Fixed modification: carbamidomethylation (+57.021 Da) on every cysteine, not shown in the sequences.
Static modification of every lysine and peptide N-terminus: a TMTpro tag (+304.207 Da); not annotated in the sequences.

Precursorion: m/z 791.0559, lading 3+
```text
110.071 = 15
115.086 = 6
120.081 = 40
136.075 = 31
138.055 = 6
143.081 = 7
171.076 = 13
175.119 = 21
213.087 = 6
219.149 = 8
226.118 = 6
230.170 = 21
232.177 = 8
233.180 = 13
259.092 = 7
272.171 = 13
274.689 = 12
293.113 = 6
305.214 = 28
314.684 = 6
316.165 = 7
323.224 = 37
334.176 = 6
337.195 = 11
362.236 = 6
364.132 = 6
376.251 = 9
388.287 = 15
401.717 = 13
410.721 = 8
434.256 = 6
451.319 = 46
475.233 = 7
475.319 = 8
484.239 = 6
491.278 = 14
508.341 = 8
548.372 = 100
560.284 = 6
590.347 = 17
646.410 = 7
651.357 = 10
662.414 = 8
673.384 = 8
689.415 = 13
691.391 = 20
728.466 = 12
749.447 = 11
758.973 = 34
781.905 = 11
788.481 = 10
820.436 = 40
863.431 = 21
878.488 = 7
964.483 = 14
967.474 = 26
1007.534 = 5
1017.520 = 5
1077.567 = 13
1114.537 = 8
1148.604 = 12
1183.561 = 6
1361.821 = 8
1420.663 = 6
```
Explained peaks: 451.32: y1+, 548.37: y2+, 274.69: y2++, 662.41: y3+, 749.45: y4+, 878.49: y5+, 1007.53: y6+, 362.24: b1+, 491.28: b2+, 590.35: b3+, 691.39: b4+, 820.44: b5+, 967.47: b6+, 1114.54: b7+, 673.38: b4-H2O+, 1183.56: b8-H2O+, 259.09: internal-EE, 293.11: internal-YE, 120.08: immonium F, 136.08: immonium Y, 305.21: whole tag
Possible peptides:
- GEVTEM[Oxidation]FSYEESNPK - almost certain
Chemical formula: C91[13C]14H161N19[15N]4O36S; Theoretical neutral mass: 2370.1546 Da; Cleavages seen: 13 of 14; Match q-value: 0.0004; From protein: Signal peptide peptidase (HM13, Q8TCT9); Precursor neutral mass: 2370.146 Da

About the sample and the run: Sample: Homo sapiens. The digesting enzyme was trypsin. Mass spectrometer Orbitrap Exploris 480, fragmentation HCD.